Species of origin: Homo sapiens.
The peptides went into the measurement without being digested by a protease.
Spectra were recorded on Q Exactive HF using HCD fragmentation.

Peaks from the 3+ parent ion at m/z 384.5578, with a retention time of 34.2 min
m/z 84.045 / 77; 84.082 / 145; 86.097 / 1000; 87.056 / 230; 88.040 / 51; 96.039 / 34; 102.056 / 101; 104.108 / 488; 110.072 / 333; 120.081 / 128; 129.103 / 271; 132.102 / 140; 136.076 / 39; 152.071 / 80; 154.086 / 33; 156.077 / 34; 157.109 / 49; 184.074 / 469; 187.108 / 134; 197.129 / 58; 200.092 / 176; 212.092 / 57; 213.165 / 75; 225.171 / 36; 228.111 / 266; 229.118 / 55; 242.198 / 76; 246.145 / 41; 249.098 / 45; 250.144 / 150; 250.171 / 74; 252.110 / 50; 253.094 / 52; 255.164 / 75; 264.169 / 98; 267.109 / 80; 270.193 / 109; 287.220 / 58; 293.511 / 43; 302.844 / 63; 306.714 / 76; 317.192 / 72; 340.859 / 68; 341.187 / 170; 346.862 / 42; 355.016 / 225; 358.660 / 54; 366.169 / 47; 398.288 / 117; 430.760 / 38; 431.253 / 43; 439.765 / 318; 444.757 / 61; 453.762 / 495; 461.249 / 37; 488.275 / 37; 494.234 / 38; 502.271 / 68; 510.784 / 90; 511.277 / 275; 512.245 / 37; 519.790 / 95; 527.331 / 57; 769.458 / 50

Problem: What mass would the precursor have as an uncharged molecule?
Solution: 1150.652 Da, calculated as (m/z − 1.00728) × 3.

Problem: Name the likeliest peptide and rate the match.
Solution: {"RLKEIEHNL": "secure"}

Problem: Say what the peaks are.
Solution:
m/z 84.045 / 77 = immonium E-H2O; 84.082 / 145 = immonium K-NH3; 86.097 / 1000 = immonium L/I; 87.056 / 230 = immonium N; 88.040 / 51 = ?; 96.039 / 34 = ?; 102.056 / 101 = immonium E; 104.108 / 488 = ?; 110.072 / 333 = immonium H; 120.081 / 128 = ?; 129.103 / 271 = ?; 132.102 / 140 = y(1); 136.076 / 39 = ?; 152.071 / 80 = ?; 154.086 / 33 = ?; 156.077 / 34 = ?; 157.109 / 49 = ?; 184.074 / 469 = ?; 187.108 / 134 = ?; 197.129 / 58 = ?; 200.092 / 176 = ?; 212.092 / 57 = ?; 213.165 / 75 = ?; 225.171 / 36 = ?; 228.111 / 266 = ?; 229.118 / 55 = y(2)-NH3; 242.198 / 76 = a(2); 246.145 / 41 = y(2); 249.098 / 45 = ?; 250.144 / 150 = ?; 250.171 / 74 = ?; 252.110 / 50 = ?; 253.094 / 52 = ?; 255.164 / 75 = b(4)-H2O++; 264.169 / 98 = b(4)++; 267.109 / 80 = ?; 270.193 / 109 = b(2); 287.220 / 58 = ?; 293.511 / 43 = ?; 302.844 / 63 = ?; 306.714 / 76 = ?; 317.192 / 72 = ?; 340.859 / 68 = ?; 341.187 / 170 = ?; 346.862 / 42 = ?; 355.016 / 225 = ?; 358.660 / 54 = ?; 366.169 / 47 = ?; 398.288 / 117 = b(3); 430.760 / 38 = ?; 431.253 / 43 = ?; 439.765 / 318 = ?; 444.757 / 61 = b(7)-H2O++; 453.762 / 495 = b(7)++; 461.249 / 37 = ?; 488.275 / 37 = ?; 494.234 / 38 = y(4)-H2O; 502.271 / 68 = b(8)-NH3++; 510.784 / 90 = b(8)++; 511.277 / 275 = ?; 512.245 / 37 = y(4); 519.790 / 95 = ?; 527.331 / 57 = b(4); 769.458 / 50 = b(6)

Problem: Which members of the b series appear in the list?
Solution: b2, b3, b4, b6, b7 and b8.